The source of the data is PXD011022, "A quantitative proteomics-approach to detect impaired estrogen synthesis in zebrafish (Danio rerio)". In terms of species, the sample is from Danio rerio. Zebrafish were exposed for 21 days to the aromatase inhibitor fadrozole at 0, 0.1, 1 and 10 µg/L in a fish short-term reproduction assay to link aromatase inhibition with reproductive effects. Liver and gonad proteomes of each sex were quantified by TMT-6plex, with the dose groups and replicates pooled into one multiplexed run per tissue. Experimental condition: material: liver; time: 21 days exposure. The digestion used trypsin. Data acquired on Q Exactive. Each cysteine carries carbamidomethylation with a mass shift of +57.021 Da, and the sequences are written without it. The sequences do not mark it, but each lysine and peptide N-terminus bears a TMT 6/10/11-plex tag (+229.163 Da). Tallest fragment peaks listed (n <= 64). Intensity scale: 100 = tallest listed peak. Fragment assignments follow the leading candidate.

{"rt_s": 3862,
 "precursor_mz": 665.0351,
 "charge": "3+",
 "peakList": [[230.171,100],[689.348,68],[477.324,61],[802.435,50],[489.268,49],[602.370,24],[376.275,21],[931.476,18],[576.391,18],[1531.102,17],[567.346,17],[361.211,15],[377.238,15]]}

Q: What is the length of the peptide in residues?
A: Number of residues: 14.

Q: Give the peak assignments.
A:
y(1) +K 376.275
y(2) +T 477.324
y(3) +V 576.391
b(1) +M 361.211
b(2) +Q 489.268
b(4) +AE 689.348
b(5) +L 802.435
b(6) +E 931.476
cleaved tag 230.171

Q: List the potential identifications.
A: MQAELESLQGTVTK (almost certain)